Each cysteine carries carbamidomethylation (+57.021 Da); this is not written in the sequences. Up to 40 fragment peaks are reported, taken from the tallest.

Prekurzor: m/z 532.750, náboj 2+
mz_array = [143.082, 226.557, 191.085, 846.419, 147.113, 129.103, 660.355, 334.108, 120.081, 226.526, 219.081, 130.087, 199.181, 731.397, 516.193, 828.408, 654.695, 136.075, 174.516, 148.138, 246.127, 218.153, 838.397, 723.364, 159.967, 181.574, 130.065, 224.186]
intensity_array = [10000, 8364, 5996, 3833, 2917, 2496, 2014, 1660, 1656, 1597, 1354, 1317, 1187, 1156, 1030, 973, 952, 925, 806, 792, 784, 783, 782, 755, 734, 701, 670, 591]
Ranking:
- SMDAAEELAK: 0.99
Modifications: none
Chemical formula: C43H73N11O18S
Calculated monoisotopic mass: 1063.4856 Da
Protein: Pyruvate dehydrogenase E1 component subunit beta (FOMPIDRAFT_1046783, S8EHS1)
Protein positions: 258-267
Precursor neutral mass: 1063.485 Da
Residues the ladder does not order: S1-M2, A5-L8
Peak assignments: 129.103 = y1-18, 130.087 = y1-17, 147.113 = y1, 191.085 = a2, 218.153 = y2, 219.081 = b2, 334.108 = b3, 660.355 = y6, 731.397 = y7, 828.408 = y8-18, 846.419 = y8

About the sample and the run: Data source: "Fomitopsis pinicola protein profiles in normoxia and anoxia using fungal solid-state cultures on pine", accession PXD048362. The specimen is from Fomitopsis pinicola. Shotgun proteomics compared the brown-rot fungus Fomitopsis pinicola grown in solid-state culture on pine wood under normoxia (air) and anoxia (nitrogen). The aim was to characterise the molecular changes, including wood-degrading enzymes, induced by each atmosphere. Cleaved with trypsin. Analysis was carried out on Orbitrap Exploris 480.